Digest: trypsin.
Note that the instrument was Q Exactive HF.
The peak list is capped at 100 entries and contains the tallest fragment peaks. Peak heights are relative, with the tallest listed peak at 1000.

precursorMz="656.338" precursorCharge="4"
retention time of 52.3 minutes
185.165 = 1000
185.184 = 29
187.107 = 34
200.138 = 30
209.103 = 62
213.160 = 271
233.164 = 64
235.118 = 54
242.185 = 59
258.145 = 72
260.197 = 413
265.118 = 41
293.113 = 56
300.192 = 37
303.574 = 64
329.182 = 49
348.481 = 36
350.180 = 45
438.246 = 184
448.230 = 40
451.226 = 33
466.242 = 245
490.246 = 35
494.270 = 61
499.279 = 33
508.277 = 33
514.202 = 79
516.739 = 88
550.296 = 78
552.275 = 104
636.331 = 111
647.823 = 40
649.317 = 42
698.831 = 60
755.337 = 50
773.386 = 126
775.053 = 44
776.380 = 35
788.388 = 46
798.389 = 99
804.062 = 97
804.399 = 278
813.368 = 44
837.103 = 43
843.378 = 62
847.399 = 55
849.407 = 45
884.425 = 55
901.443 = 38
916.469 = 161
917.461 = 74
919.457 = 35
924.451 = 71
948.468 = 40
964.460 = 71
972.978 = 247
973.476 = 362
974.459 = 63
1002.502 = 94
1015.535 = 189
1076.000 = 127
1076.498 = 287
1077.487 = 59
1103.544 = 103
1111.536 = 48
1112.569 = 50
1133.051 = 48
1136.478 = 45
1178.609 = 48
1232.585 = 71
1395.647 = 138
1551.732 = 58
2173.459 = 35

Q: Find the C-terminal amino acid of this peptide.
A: Residue: lysine (K).

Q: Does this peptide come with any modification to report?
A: No.

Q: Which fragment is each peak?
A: y2+ = 260.197 | y5+ = 636.331 | y6+ = 773.386 | y7+ = 901.443 | y7++ = 451.226 | y8+ = 1002.502 | y9+ = 1103.544 | y9++ = 552.275 | y10+ = 1232.585 | y11+ = 1395.647 | y13+ = 1551.732 | y13++ = 776.380 | y15++ = 847.399 | y17++ = 924.451 | y18++ = 972.978 | y22+++ = 775.053 | y23+++ = 804.062 | y24+++ = 837.103 | b2+ = 213.160 | b3+ = 300.192 | b23+++ = 788.388 | y2-H2O+ = 242.185 | y7-NH3+ = 884.425 | y18-NH3++ = 964.460 | b19-H2O++ = 916.469 | a2+ = 185.165 | int VS = 187.107 | int AH = 209.103 | int HP = 235.118 | int SGI = 258.145 | int YE-CO = 265.118 | int YE = 293.113 | int SGIA = 329.182 | int HFND = 514.202 | y18++ iso1 = 973.476

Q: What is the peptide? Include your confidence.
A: LVSGIAHPGPAAGVYETTQHFNDIK
Est. probability: 99%

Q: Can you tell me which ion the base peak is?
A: The peak at m/z 185.165 comes from a2+, that is, the first 2 residues (LV), charge 1+, minus CO.

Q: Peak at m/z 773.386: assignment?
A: At m/z 773.386: y6+, corresponding to the last 6 residues (HFNDIK), charge 1+.

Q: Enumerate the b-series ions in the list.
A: b2, b3 and b23.